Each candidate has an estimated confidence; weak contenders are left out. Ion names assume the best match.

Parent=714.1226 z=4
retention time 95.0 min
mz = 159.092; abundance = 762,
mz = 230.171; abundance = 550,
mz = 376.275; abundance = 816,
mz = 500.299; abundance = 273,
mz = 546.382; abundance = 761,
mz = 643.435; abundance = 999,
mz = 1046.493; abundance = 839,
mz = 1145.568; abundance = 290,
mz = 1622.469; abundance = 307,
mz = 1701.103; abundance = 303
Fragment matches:
mz,ion
376.275,y1+ +K[TMT6plex]
546.382,y3+ +GI
643.435,y4+ +P
500.299,b3+ +[TMT6plex]-NVG
1046.493,b9+
1145.568,b10+ +V
159.092,W immonium
230.171,intact tag
Match: [TMT6plex]-NVGETSDGGVWWEGLEPPAPGIK[TMT6plex]
Probability: 90%
Runners-up: -
Modified residues: a TMT 6/10/11-plex tag on the N-terminus and a TMT 6/10/11-plex tag on K23 | Elemental formula: C124[13C]8H199N29[15N]2O39 | Theoretical neutral mass: 2852.4751 Da | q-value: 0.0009 | Precursor neutral mass: 2852.461 Da | Termini: one end was not made by the enzyme

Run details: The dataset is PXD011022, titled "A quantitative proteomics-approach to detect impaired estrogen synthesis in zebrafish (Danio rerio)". Species sampled: Danio rerio. Experimental condition: material: liver; time: 21 days exposure. The peptides come from proteins digested with trypsin. The data come from Q Exactive.